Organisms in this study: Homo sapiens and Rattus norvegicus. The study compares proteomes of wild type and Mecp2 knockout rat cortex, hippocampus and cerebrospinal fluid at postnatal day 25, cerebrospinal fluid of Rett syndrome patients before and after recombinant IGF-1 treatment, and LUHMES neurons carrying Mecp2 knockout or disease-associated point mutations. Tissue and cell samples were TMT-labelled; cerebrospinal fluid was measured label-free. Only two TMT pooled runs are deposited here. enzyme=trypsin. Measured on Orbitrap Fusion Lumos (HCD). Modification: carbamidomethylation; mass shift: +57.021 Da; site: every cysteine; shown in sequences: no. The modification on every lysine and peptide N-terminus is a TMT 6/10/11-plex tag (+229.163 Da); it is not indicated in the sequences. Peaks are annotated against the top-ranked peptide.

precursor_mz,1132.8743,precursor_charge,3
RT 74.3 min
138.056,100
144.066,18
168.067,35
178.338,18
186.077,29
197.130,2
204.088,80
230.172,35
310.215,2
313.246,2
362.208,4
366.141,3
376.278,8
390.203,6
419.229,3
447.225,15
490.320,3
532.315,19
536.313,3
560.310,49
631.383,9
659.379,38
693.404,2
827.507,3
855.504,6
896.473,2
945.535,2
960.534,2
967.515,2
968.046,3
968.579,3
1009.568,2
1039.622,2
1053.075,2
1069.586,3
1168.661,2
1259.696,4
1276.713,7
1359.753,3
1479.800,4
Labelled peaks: 138.056 ox HexNAc fragment; 144.066 ox HexNAc fragment; 168.067 ox HexNAc-2H2O; 186.077 ox HexNAc-H2O; 197.130 int VP; 204.088 ox HexNAc; 230.172 whole tag; 310.215 int LVP; 362.208 a1; 366.141 ox HexHexNAc; 376.278 y1; 390.203 b1; 419.229 a2; 447.225 b2; 490.320 y2; 532.315 a3; 560.310 b3; 631.383 a4; 659.379 b4; 827.507 a6; 855.504 b6; 896.473 y5; 967.515 y6; 968.046 Y0++; 968.579 b7; 1039.622 b8; 1069.586 Y1++; 1168.661 b9; 1259.696 y9-NH3; 1276.713 y9
Best hit: CGLVPVLAENYN(+1460.53)K picked at isotope +1
Certainty: 90%
Modifications: an N-glycan of composition HexNAc4Hex4 on N12
Calculated mass: 3394.5989 Da
Backbone bonds with an ion: 10 of 12
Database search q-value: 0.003
Neutral mass: 3395.601 Da (M+1 peak)
Residues whose order the peaks leave open: P5-V6, N10-Y11